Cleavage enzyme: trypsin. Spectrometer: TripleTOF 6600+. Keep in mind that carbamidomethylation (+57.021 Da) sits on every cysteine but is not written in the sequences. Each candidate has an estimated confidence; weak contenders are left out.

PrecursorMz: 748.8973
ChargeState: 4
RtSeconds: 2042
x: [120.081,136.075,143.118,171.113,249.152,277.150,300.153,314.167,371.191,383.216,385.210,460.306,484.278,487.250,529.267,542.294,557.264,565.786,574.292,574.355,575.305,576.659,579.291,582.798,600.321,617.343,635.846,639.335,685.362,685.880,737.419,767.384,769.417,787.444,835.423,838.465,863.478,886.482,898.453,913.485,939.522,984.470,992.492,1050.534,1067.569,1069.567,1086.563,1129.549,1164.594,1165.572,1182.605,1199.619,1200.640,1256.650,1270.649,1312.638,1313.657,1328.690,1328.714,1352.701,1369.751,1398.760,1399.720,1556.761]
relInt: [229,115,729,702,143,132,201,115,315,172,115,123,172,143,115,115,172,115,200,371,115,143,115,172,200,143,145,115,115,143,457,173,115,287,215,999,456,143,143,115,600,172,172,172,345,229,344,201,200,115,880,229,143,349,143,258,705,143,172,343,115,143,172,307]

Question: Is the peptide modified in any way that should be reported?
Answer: Nope.

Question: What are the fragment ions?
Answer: 460.306 (y4); 574.355 (y5 +N); 737.419 (y6 +Y); 838.465 (y7 +T); 939.522 (y8 +T); 1067.569 (y9 +Q); 1182.605 (y10 +D); 1352.701 (y12 +GI); 171.113 (b2 +AV); 300.153 (b3 +E); 371.191 (b4 +A); 484.278 (b5 +L); 787.444 (b7 +FR); 1086.563 (b10 +PSD); 1199.619 (b11 +L); 600.321 (b11++); 1256.650 (b12 +G); 1369.751 (b13 +L); 1050.534 (y9-NH3); 1164.594 (y10-H2O); 1165.572 (y10-NH3); 582.798 (y10-H2O++); 639.335 (y11-H2O++); 143.118 (a2); 385.210 (internal LEAA); 120.081 (immonium F); 136.075 (immonium Y)

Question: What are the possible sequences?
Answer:
#1 AVEALFRPSDLGLEAAGIDQTTYNSIIK, probability 0.99

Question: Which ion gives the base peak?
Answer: The peak at m/z 838.465 is the ion y7, which here means the last 7 residues (TYNSIIK), charge 1+.

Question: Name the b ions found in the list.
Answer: b2, b3, b4, b5, b7, b10, b11, b12 and b13.

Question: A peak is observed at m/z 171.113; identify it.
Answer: Peak m/z 171.113 -> b2: the first 2 residues (AV), charge 1+.